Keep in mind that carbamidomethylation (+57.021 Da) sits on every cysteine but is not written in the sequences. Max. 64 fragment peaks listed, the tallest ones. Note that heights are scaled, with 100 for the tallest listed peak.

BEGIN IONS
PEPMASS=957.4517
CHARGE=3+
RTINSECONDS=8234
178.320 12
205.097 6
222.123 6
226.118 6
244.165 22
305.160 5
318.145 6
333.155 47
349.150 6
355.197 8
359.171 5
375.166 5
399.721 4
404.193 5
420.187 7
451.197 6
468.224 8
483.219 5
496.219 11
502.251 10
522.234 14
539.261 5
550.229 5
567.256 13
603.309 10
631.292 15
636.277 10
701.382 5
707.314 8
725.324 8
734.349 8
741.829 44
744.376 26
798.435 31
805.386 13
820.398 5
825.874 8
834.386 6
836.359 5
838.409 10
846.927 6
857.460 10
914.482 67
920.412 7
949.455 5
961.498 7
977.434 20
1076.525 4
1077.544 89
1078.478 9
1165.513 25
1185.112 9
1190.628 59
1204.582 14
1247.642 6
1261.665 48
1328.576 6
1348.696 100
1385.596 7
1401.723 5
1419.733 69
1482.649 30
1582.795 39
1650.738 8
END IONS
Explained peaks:
| m/z | ion |
|---|---|
| 603.309 | y5 |
| 734.349 | y6 +M |
| 805.386 | y7 +A |
| 920.412 | y8 +D |
| 977.434 | y9 +G |
| 1078.478 | y10 +T |
| 1165.513 | y11 +S |
| 1328.576 | y12 +Y |
| 1385.596 | y13 +G |
| 1482.649 | y14 +P |
| 741.829 | y14 2+ |
| 1650.738 | y16 +PA |
| 825.874 | y16 2+ |
| 707.314 | b7 |
| 836.359 | b8 +E |
First choice: YNGVAAMEILGTPAPGYSTGDAMAEVER
Estimated probability: 99%
Molecular formula: C123H192N32O43S2 | Share of listed intensity explained: 19% | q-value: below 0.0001 | Observed mass: 2869.333 Da | Residues the ladder does not order: Y1-M7, I9-T12, P13-A14, A24-R28
Further peaks fit a co-eluting peptide: FGQYASALYGILEEEPK (2+), giving b2 205.097, y2 244.165, b3 333.155, b4 496.219, y4 502.251, b5 567.256, y5 631.292, b7 725.324, y6 744.376, b8 838.409, y7 857.460, y8 914.482, y9 1077.544, y10 1190.628, y11 1261.665, y12 1348.696, y13 1419.733, y14 1582.795

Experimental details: Proteins were digested with trypsin. Fragment ions were generated by HCD.